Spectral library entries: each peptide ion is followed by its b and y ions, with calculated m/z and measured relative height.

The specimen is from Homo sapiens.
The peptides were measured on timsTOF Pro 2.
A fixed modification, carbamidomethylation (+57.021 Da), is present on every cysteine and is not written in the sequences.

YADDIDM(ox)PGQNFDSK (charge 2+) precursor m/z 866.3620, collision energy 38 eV
465.162|672 <b4>
578.246|362 <b5>
610.283|603 <y5>
693.273|172 <b6>
738.342|465 <y6>
795.363|999 <y7>
840.308|465 <b7>
892.416|190 <y8>
1154.478|500 <y10>

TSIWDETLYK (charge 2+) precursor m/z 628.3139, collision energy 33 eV
302.171|160 <b3>
310.176|116 <y2>
423.260|132 <y3>
488.250|179 <b4>
524.308|213 <y4>
603.277|106 <b5>
653.350|144 <y5>
732.320|44 <b6>
768.377|999 <y6>
833.368|38 <b7>
954.457|282 <y7>
1067.541|122 <y8>
1154.573|34 <y9>

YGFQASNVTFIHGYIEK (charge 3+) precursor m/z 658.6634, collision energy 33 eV
221.092|631 <b2>
276.155|90 <y2>
368.160|173 <b3>
373.695|421 <y6^2+>
389.239|383 <y3>
496.219|173 <b4>
503.771|300 <y8^2+>
554.295|278 <y9^2+>
567.256|353 <b5>
603.830|150 <y10^2+>
609.324|999 <y5>
660.851|195 <y11^2+>
683.333|278 <b12^2+>
704.367|533 <y12^2+>
739.886|360 <y13^2+>
746.383|563 <y6>
768.331|376 <b7>
793.375|173 <b14^2+>
803.915|736 <y14^2+>
859.467|225 <y7>
867.400|308 <b8>
877.449|188 <y15^2+>
905.960|278 <y16^2+>
1006.536|300 <y8>
1107.583|248 <y9>
1115.516|173 <b10>

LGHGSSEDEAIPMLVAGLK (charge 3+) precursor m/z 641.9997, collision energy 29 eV
317.218|54 <y3>
388.255|435 <y4>
392.167|311 <b8^2+>
414.754|999 <y8^2+>
456.688|387 <b9^2+>
471.296|398 <y9^2+>
487.324|70 <y5>
492.207|269 <b10^2+>
548.749|247 <b11^2+>
600.408|134 <y6>
668.300|430 <b7>
731.448|328 <y7>
783.327|54 <b8>
828.501|548 <y8>
912.369|113 <b9>
941.585|107 <y9>
983.406|215 <b10>
1096.491|226 <b11>

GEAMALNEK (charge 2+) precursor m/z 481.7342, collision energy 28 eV
258.108|166 <b3>
276.155|932 <y2>
390.198|649 <y3>
503.282|999 <y4>
574.320|633 <y5>
705.360|416 <y6>
776.397|350 <y7>
816.356|200 <b8>